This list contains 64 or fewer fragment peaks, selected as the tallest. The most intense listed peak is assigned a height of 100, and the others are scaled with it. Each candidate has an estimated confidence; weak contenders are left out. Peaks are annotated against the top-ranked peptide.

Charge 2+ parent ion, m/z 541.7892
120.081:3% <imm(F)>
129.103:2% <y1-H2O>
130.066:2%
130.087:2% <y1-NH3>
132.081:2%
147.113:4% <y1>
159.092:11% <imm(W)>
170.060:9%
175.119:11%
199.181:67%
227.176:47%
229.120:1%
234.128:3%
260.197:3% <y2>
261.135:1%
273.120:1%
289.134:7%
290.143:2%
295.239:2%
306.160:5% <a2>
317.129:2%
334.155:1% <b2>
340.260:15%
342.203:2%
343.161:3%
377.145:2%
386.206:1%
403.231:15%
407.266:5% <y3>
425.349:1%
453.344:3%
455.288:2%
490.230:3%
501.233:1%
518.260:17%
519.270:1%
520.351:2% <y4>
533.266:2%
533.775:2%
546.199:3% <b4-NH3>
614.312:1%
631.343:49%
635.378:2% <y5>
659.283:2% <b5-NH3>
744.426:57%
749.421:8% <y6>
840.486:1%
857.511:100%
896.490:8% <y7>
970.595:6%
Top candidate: WFNDIFLK, probable, 90%
Elemental formula: C55H75N11O12
Theoretical neutral mass: 1081.5597 Da
Error: +3.9 ppm
Bond coverage: 7 of 7
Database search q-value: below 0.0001
Neutral mass: 1081.564 Da
Another precursor seems to contribute: LIILLDLDR [z=2] - y1 175.12, b2 227.18, b3 340.26, y3 403.23, b4 453.34, y4 518.26, y5 631.34, y6 744.43, y7 857.51, y8 970.60

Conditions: The sample under study is from Moorella thermoacetica ATCC 39073. Sample conditions: strain: ATCC 39073. enzyme=trypsin. Recorded with HCD fragmentation (instrument: Orbitrap Fusion Lumos).